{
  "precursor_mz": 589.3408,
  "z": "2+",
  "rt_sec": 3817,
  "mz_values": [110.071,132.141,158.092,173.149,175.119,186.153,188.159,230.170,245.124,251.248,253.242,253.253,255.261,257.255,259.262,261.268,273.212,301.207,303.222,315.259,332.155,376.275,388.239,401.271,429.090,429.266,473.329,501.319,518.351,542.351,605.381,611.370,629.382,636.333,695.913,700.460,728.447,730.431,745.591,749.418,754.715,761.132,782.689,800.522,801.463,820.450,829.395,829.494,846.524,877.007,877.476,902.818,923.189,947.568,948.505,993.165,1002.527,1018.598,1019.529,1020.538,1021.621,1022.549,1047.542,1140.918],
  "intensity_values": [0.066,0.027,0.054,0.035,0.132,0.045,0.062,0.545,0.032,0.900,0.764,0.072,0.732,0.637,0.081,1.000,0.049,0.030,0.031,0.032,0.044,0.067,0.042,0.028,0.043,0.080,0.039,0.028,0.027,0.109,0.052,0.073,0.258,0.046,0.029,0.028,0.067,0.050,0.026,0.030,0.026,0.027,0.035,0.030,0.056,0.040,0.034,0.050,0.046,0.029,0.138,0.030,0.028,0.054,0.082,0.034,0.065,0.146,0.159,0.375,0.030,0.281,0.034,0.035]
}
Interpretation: (+229.16)-AGALSVTSSR
Match confidence: secure, 99%
Monoisotopic mass: 1176.6665 Da
Precursor error: +0.4 ppm
Share of listed intensity explained: 22%
Cleavages seen: 8 of 9
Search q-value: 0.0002
Protein: mitogen-activated protein kinase (MGAL_10B086353, A0A8B6G360)
Protein positions: 494-503
Measured neutral mass: 1176.667 Da
Order taken from the database: none
Labelled peaks:
* 175.12 = y1
* 636.33 = y6
* 749.42 = y7
* 820.45 = y8
* 877.48 = y9
* 301.21 = b1
* 429.27 = b3
* 542.35 = b4
* 629.38 = b5
* 728.45 = b6
* 829.49 = b7
* 158.09 = y1-NH3
* 245.12 = y2-NH3
* 332.16 = y3-NH3
* 611.37 = b5-H2O
* 273.21 = a1
* 401.27 = a3
* 700.46 = a6
* 230.17 = cleaved tag

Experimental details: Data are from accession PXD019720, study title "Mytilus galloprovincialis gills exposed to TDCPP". The analysed material came from Mytilus galloprovincialis. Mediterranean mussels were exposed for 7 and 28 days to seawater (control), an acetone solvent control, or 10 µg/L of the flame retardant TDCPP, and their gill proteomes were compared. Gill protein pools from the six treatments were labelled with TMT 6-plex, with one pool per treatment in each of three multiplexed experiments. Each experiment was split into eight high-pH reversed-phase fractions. Protease for the digest: trypsin. The measurements were made on LTQ Orbitrap Elite.